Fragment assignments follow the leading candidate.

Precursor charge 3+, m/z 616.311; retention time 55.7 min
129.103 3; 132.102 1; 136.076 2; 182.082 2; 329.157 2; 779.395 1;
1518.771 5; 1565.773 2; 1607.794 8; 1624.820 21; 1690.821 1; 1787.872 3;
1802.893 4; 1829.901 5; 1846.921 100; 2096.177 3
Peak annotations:
- b3, 329.157
- b6, 779.395
- y13, 1518.771
- b14-NH3, 1607.794
- b14, 1624.820
- y15, 1690.821
- precursor, 1846.921
Ranked matches:
- RGDFFRATSRLTTDFG, 0.90
Modified residues: none
Monoisotopic mass: 1845.9122 Da
Share of listed intensity explained: 85%
Protein's organism: Homo sapiens
Residues the ladder does not order: G2-D3, F4-R6, A7-D14, F15-G16

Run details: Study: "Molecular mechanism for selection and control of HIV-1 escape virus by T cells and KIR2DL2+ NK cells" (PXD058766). Organisms in this study: Homo sapiens and Human immunodeficiency virus 1. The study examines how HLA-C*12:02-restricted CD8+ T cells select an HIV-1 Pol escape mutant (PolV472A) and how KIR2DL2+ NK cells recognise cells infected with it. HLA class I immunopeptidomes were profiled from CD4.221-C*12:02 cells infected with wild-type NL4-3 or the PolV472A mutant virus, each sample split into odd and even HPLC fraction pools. Sample details: strain: CD4.221-C*12:02; material: B lymphoblastoid cells; treatment: HIV-1 NL4-3 PolV472A infection; genotype: virus Pol V472A mutant; time: 3 days post infection; extract: HLA class I peptides (W6/32 immunoprecipitation); fraction: even fraction pool. Enzyme: none (no digestion step). The spectra were recorded on Q Exactive HF.